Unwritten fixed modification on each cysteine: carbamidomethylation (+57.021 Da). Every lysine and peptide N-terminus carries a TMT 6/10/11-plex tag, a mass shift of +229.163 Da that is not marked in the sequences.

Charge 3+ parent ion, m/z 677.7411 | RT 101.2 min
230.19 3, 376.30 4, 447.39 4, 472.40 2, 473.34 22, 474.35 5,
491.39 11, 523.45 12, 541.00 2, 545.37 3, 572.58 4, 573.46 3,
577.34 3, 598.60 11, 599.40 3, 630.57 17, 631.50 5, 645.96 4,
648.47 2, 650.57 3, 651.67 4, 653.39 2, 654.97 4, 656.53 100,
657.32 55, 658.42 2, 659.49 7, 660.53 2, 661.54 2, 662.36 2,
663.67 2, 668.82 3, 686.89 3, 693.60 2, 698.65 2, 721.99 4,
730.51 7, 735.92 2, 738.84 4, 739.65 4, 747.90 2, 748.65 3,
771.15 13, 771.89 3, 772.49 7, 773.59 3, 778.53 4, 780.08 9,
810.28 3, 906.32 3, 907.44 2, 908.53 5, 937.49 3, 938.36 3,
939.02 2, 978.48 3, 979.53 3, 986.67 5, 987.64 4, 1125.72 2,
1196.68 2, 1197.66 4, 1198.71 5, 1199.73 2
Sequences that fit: {"VKM[Oxidation]PDVDISVPK": "very high, 99%"}
Elemental formula: C83[13C]12H162N17[15N]3O25S; Calculated monoisotopic mass: 2030.2054 Da; Backbone bonds with an ion: 7 of 11; Source protein: Neuroblast differentiation-associated protein AHNAK (AHNAK, Q09666); Species: Homo sapiens; Order not shown by the fragments: V1-M3, P4-D5, V6-D7
Peak identities:
473.34  y2+
630.57  b7++
771.15  b10-H2O++
523.45  b5++
780.08  b10++
730.51  b9++
772.49  y5+
659.49  y4+
986.67  y7+
474.35  y2+ M+1
1198.71  y9+
376.30  y1+
987.64  y7+ M+1
773.59  y5+ M+1
686.89  b8++
660.53  y4+ M+1
1199.73  y9+ M+1

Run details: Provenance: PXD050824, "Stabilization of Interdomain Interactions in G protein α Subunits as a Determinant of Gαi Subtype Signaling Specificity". The sample analysed here came from Homo sapiens. Enzymatic digestion was performed using trypsin. Instrument and fragmentation method: Orbitrap Fusion, CID. Low-resolution MS/MS; allow 0.5 m/z on fragment masses.